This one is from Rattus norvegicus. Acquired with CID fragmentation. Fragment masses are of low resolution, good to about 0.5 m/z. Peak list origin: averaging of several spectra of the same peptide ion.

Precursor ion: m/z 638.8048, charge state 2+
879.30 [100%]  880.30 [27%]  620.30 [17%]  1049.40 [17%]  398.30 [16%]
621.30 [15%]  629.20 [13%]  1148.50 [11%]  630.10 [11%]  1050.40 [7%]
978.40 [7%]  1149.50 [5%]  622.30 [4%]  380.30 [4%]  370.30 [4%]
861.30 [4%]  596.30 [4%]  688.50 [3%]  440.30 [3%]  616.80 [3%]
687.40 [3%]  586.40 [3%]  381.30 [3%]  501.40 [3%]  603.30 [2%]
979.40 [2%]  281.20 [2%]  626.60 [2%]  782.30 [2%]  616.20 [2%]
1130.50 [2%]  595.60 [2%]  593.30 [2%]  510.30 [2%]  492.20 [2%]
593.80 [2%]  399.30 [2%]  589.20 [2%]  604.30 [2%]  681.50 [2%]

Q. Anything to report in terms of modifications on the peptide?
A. Yes. On the peptide: carbamidomethylation on C8 and carbamidomethylation on C9.

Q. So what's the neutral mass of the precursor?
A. (m/z − 1.00728) × 2 = 1275.595 Da.

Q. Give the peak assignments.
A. 596.30: y4; 782.30: y6; 879.30: y7; 440.30: y7(2+); 978.40: y8; 1049.40: y9; 1148.50: y10; 398.30: b4; 681.50: b7; 861.30: y7-18; 281.20: b3-18; 380.30: b4-18; 370.30: a4; 399.30: b4 13C; 880.30: y7 13C; 979.40: y8 13C; 1050.40: y9 13C; 1149.50: y10 13C

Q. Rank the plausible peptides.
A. KVAVPGEC(+57.02)C(+57.02)EK, confident

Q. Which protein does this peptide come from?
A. CCN family member 3 (Ccn3, Q9QZQ5), residues 154 to 164.

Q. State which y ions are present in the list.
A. y4, y6, y7, y8, y9 and y10.

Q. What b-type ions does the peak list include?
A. b4 and b7.